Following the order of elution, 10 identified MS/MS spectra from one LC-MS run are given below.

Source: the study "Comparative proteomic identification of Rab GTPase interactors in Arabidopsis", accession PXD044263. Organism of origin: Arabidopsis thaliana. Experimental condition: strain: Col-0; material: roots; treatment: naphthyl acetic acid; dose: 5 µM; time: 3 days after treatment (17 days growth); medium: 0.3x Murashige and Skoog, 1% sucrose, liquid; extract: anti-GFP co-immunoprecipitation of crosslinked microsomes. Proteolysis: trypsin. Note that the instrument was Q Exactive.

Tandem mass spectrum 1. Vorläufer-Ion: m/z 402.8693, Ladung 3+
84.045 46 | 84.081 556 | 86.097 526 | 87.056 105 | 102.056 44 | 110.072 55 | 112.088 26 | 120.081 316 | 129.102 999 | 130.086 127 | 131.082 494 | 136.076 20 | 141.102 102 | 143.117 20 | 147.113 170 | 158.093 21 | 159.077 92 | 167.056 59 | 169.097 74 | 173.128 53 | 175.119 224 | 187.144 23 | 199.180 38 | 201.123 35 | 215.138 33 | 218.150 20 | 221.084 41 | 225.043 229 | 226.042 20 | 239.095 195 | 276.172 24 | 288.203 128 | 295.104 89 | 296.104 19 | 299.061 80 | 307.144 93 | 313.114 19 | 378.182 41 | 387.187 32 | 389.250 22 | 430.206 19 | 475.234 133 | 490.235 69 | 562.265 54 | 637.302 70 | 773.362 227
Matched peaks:
y1 +K 147.113
y2 +C[+57.0215] 307.144
y3 +A 378.182
y4 +P 475.234
y5 +S 562.265
y7 +PN 773.362
y7(2+) 387.187
b2 +SA 159.077
y1-H2O 129.102
y1-NH3 130.086
a2 131.082
K-NH3 immonium 84.081
N immonium 87.056
F immonium 120.081
Potential peptides:
1. SAFKPNSPAC[+57.0215]K - 99%

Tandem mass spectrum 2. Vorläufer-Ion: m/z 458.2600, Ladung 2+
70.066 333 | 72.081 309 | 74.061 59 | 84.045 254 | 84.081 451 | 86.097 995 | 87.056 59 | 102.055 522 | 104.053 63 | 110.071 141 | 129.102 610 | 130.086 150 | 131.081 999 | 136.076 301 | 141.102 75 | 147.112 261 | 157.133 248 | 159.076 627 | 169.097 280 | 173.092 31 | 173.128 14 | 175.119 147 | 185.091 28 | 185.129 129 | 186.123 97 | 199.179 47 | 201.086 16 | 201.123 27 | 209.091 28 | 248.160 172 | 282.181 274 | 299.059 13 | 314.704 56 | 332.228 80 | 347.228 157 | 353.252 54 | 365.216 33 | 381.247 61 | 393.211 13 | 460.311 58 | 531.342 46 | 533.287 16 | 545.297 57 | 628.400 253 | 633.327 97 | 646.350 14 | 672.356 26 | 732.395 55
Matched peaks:
y1 +K 147.112
y2 +T 248.160
y3 +V 347.228
y4 +I 460.311
y6 +PA 628.400
y6(2+) 314.704
b2 +SA 159.076
y1-H2O 129.102
y1-NH3 130.086
a2 131.081
PA-CO internal 141.102
AI-CO internal 157.133
PA internal 169.097
AE-CO internal 173.092
VT-CO internal 173.128
AI internal 185.129
AE internal 201.086
VT internal 201.123
PAI internal 282.181
PAIV internal 381.247
P immonium 70.066
V immonium 72.081
T immonium 74.061
E-H2O immonium 84.045
K-NH3 immonium 84.081
L/I immonium 86.097
E immonium 102.055
Potential peptides:
1. SAEPAIVTK - 99%

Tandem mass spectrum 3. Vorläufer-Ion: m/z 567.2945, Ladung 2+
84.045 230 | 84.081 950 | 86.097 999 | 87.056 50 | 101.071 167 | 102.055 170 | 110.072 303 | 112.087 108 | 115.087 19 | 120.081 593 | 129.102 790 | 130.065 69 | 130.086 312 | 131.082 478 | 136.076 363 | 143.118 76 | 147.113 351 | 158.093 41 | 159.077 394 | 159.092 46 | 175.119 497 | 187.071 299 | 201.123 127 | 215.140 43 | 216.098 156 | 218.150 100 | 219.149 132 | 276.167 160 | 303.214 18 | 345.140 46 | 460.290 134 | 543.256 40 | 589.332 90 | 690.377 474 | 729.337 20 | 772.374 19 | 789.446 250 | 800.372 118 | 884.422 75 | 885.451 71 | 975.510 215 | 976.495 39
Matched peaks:
y1 +R 175.119
y4 +ATL 460.290
y5 +E 589.332
y6 +T 690.377
y7 +V 789.446
y9 +GE 975.510
b2 +SA 159.077
b3 +G 216.098
b4 +E 345.140
y1-NH3 158.093
a2 131.082
E-H2O immonium 84.045
L/I immonium 86.097
E immonium 102.055
R-NH3 immonium 112.087
Potential peptides:
1. SAGEVTEATLR - 99%

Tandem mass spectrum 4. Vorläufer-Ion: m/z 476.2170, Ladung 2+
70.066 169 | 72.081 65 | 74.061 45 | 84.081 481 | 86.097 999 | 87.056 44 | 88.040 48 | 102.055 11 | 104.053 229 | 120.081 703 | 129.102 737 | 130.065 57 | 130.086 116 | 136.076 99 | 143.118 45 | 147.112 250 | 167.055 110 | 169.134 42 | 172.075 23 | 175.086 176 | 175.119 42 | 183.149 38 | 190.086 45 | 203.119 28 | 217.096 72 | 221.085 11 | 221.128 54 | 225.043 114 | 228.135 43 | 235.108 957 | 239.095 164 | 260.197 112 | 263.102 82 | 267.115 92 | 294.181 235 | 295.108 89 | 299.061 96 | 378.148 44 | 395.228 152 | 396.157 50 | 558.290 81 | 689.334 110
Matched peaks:
y1 +K 147.112
y2 +F 294.181
y3 +T 395.228
y4 +Y 558.290
y5 +M 689.334
b2 +DF 263.102
y1-H2O 129.102
y1-NH3 130.086
a1 88.040
a2 235.108
MY-CO internal 267.115
MY internal 295.108
MYT-H2O internal 378.148
MYT internal 396.157
T immonium 74.061
K-NH3 immonium 84.081
M immonium 104.053
F immonium 120.081
Y immonium 136.076
Potential peptides:
1. DFMYTFK - 99%

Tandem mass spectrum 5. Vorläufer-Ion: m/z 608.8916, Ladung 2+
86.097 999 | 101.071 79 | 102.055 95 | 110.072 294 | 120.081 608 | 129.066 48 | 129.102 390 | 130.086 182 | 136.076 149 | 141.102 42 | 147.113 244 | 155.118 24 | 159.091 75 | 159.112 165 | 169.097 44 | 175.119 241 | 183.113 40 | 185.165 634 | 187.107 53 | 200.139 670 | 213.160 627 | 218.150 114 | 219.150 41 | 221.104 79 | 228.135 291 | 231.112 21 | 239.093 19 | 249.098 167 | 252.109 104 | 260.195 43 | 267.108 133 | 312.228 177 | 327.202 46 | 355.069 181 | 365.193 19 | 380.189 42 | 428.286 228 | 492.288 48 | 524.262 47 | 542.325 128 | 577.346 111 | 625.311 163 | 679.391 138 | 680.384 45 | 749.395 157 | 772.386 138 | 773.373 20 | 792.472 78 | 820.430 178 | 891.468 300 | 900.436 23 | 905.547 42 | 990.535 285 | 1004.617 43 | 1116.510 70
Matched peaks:
y1 +K 147.113
y2 +A 218.150
y4 +PL 428.286
y5 +N 542.325
y6 +H 679.391
y7 +L 792.472
y9 +VL 1004.617
b2 +LV 213.160
b3 +V 312.228
y1-H2O 129.102
y1-NH3 130.086
y2-H2O 200.139
a2 185.165
HN internal 252.109
LHN internal 365.193
L/I immonium 86.097
H immonium 110.072
Potential peptides:
1. LVVLLHNPLAK - 99%
Looks chimeric with: VSEQFTAMFR, charge 2, m/z 608.29; its peaks: y1 175.119, b2 187.107, y4 524.262, y5 625.311, y7 900.436, y9 1116.510

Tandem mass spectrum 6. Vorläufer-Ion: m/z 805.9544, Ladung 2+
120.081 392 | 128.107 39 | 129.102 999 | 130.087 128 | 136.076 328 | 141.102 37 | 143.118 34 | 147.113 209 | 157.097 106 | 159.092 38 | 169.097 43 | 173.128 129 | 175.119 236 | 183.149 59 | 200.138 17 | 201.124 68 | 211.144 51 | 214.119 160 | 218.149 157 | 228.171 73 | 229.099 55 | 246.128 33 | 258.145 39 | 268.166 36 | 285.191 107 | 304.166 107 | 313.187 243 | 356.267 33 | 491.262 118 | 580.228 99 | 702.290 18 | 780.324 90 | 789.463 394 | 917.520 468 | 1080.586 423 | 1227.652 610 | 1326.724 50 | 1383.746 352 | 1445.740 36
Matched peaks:
y1 +R 175.119
y7 789.463
y9 +GA 917.520
y10 +Y 1080.586
y11 +F 1227.652
y12 +V 1326.724
y13 +G 1383.746
b2 +VK 228.171
b3 +G 285.191
b2-NH3 211.144
b3-NH3 268.166
GV-CO internal 129.102
AP-CO internal 141.102
GV internal 157.097
AP internal 169.097
VT-CO internal 173.128
VT internal 201.124
GVF internal 304.166
F immonium 120.081
Y immonium 136.076
Potential peptides:
1. VKGVFYGAPAVVTFR - 99%

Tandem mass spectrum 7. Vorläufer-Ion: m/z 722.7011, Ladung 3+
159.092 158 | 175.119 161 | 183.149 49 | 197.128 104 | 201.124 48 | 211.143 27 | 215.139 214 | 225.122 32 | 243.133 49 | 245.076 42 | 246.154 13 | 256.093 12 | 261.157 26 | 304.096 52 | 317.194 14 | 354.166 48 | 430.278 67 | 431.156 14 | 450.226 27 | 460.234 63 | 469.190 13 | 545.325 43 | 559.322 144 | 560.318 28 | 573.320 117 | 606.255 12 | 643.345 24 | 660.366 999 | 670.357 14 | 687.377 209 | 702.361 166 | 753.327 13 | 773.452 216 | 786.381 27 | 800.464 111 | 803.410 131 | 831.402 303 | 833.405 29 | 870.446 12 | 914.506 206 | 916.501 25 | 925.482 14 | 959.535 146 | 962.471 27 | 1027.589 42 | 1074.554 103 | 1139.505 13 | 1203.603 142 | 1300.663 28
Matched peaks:
y1 +R 175.119
y2 +A 246.154
y3 +A 317.194
y4 +L 430.278
y5 +E 559.322
y6 +Q 687.377
y7 +L 800.464
y8 +N 914.506
y9 +I 1027.589
b5 606.255
b6 +F 753.327
b10 1139.505
y6-NH3 670.357
Potential peptides:
1. M[+15.9949]KENSFLGTDINLQELAAR - 99%

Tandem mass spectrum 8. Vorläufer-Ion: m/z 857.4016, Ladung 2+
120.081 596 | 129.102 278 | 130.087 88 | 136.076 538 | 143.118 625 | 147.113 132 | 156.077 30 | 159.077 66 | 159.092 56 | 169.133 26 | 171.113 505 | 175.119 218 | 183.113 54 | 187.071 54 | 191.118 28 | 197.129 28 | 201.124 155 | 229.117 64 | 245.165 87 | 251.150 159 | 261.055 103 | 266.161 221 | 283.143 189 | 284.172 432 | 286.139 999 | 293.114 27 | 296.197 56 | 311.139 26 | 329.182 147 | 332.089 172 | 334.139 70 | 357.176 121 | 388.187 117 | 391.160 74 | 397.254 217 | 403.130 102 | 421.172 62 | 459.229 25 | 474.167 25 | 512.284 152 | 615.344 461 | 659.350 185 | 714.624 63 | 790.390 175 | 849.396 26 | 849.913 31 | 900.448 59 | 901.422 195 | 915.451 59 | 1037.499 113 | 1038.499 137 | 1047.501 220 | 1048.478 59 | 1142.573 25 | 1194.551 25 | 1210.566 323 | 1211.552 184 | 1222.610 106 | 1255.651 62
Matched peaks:
y1 +K 147.113
y2 +H 284.172
y3 +L 397.254
y4 +D 512.284
y5 +F 659.350
y6 +M 790.390
y8 +EQ 1047.501
y9 +Y 1210.566
b2 +GL 171.113
b3 +D 286.139
b4 +A 357.176
y1-H2O 129.102
y1-NH3 130.087
y2-H2O 266.161
y7-NH3 901.422
a2 143.118
a4 329.182
DA-CO internal 159.077
DA internal 187.071
LD-CO internal 201.124
LD internal 229.117
LH internal 251.150
FY-CO internal 283.143
YE internal 293.114
FY internal 311.139
DAF internal 334.139
YEQ internal 421.172
F immonium 120.081
Y immonium 136.076
Potential peptides:
1. GLDAFYEQMFDLHK - 99%

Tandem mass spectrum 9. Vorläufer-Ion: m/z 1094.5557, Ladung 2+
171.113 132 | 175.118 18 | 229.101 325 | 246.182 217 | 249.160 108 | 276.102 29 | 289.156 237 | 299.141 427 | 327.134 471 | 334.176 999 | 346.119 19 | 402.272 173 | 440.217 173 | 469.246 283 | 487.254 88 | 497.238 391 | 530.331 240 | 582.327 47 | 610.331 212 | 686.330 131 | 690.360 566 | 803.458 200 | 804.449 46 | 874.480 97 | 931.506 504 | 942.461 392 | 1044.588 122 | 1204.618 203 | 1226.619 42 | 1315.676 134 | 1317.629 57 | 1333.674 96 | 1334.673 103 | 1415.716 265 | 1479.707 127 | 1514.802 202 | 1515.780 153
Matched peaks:
y2 +VK 246.182
y4 +GV 402.272
y6 +GA 530.331
y7 +C[+57.0215] 690.360
y9 +AI 874.480
y10 +G 931.506
y11 +L 1044.588
y12 +C[+57.0215] 1204.618
y14 +M[+15.9949]Q 1479.707
b2 +AV 171.113
b3 +Y 334.176
b4 +Y 497.238
b5 +I 610.331
y14-CH4SO 1415.716
a4 469.246
a5 582.327
M[+15.9949]Q internal 276.102
YY-CO internal 299.141
YY internal 327.134
C[+57.0215]GAG internal 346.119
YYI internal 440.217
Potential peptides:
1. AVYYIVM[+15.9949]QC[+57.0215]LGAIC[+57.0215]GAGVVK - 99%

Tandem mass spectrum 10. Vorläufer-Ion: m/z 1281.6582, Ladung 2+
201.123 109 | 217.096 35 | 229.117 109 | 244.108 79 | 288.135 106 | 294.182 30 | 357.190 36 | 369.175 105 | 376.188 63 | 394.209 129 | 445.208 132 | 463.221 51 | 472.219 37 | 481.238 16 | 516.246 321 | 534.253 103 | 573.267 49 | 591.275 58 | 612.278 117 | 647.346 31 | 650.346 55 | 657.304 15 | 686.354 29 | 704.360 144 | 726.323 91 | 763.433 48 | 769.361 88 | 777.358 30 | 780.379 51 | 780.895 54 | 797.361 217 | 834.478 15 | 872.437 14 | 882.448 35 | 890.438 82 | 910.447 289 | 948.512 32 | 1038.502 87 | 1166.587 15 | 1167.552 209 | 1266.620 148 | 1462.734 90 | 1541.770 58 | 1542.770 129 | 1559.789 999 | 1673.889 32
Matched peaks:
y2 +FK 294.182
y5 +QEV 650.346
y6 +I 763.433
y7 +A 834.478
y8 +N 948.512
y10 +SM 1166.587
y13 +PAQ 1462.734
y14 +P 1559.789
b2 +DI 229.117
b3 +F 376.188
b4 +S 463.221
b5 +A 534.253
b6 +I 647.346
b7 +G 704.360
b8 +W 890.438
y14-H2O 1541.770
y14-NH3 1542.770
b4-H2O 445.208
b5-H2O 516.246
b7-H2O 686.354
b8-H2O 872.437
a2 201.123
GW internal 244.108
IGW internal 357.190
PPAQ internal 394.209
PPAQS internal 481.238
PPAQSM internal 612.278
Potential peptides:
1. DIFSAIGWIPPAQSMNAIQEVFK - 99%